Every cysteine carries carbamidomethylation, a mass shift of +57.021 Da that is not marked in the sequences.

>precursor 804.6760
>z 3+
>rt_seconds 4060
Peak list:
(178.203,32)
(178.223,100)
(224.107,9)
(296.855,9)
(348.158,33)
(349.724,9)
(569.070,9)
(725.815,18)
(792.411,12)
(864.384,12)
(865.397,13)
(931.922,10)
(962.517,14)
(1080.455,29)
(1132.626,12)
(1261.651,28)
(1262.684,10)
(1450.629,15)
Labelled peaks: 1080.455 (y9), 725.815 (y12++), 1450.629 (y12), 864.384 (y7)
Interpretation: K[GG]MQNWCPSWSEDETLCAR
Confidence: 60%

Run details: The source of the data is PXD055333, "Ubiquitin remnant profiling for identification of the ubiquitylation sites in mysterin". The sample was prepared from Homo sapiens. The sample: strain: HEK293T; material: cells; genotype: mysterin RING finger mutant (H4014N) overexpression; extract: K-ε-GG ubiquitin remnant peptide enrichment. Cleavage enzyme: trypsin. Spectra from Orbitrap Fusion Lumos, fragmentation method HCD.